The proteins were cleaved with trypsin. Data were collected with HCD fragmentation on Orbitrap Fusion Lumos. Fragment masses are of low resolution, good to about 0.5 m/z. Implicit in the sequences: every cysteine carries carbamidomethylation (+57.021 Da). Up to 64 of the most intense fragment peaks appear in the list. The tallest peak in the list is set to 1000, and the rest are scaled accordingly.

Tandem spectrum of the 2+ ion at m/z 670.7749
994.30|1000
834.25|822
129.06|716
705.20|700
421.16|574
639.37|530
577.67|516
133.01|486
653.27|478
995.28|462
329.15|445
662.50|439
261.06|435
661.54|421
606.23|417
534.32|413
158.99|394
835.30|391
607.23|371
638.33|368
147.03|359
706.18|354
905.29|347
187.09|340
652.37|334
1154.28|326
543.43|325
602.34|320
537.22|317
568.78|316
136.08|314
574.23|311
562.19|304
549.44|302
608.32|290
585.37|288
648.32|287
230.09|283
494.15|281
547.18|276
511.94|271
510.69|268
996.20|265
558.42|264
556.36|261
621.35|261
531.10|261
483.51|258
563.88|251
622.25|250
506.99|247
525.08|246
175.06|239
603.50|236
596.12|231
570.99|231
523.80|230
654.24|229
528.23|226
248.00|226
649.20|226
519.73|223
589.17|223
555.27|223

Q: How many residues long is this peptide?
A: The peptide has 11 residues.

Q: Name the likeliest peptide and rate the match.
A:
#1 VSCCEGNLCNK | near certain, 99%

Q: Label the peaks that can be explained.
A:
* 129.06 = y_1-H2O+
* 147.03 = y_1+
* 158.99 = a_2+
* 187.09 = b_2+
* 261.06 = y_2+
* 421.16 = y_3+
* 506.99 = b_4+
* 534.32 = y_4+
* 577.67 = y_9++
* 621.35 = y_10++
* 648.32 = y_5+
* 661.54 = prec-H2O++
* 705.20 = y_6+
* 706.18 = y_6+ M+1
* 834.25 = y_7+
* 835.30 = y_7+ M+1
* 994.30 = y_8+
* 995.28 = y_8+ M+1
* 1154.28 = y_9+

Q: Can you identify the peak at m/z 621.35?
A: At m/z 621.35 the ion is y_10++, which denotes the last 10 residues (SCCEGNLCNK), charge 2+.